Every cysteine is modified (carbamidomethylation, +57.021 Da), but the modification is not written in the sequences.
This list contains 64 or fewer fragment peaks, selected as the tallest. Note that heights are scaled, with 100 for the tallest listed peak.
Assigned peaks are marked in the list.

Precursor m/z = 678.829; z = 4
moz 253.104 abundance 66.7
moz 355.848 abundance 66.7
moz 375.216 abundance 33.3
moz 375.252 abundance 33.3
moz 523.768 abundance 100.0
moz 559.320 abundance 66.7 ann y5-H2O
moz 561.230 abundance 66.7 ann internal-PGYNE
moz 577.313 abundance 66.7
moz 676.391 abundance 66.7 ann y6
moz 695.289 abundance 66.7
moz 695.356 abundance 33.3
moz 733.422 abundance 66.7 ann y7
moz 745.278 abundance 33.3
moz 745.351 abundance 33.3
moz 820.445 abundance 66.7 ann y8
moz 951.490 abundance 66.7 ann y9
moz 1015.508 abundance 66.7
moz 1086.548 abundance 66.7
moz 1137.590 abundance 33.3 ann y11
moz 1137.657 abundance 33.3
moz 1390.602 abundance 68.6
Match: MDQPGYNELNNLVSSVMSGVTTSLR (0.60)
Precursor neutral mass: 2711.287 Da

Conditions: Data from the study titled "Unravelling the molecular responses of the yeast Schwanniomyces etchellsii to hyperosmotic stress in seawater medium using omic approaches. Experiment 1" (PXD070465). Recorded for this sample: organism: Schwanniomyces etchellsii; strain: CECT 11406; material: yeast cells. Cleavage enzyme: trypsin. The experiment used TripleTOF 6600+ as its mass spectrometer.